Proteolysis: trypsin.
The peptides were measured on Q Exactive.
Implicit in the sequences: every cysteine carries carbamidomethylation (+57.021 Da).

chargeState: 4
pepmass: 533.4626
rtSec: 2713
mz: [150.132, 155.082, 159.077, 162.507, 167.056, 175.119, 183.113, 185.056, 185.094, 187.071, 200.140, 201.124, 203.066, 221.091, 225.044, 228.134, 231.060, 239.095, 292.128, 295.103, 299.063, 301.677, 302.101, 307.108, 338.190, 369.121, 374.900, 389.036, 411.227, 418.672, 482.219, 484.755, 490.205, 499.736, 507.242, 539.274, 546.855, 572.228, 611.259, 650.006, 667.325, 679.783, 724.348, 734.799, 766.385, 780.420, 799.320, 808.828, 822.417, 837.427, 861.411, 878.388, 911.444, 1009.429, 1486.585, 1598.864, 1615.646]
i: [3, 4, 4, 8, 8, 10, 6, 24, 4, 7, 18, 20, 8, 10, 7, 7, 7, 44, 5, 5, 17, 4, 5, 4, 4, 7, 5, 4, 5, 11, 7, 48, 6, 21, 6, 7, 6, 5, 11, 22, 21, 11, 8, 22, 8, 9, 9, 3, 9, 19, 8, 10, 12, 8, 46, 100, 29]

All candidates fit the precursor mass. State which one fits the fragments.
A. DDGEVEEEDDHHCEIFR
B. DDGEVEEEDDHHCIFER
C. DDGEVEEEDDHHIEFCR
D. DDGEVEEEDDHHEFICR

C (DDGEVEEEDDHHIEFCR). How many b and y ions does each candidate match? 7 for A, 7 for B, 9 for C and 7 for D.

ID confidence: high, 99%
Labelled peaks: y1 = 175.119, y3 = 482.219, y4 = 611.259, y5 = 724.348, y6 = 861.411, y7^2 = 499.736, y11 = 1486.585, y12 = 1615.646, b2 = 231.060, y11-H2O^2 = 734.799, y12-H2O^2 = 799.320, a2 = 203.066, internal DGE = 302.101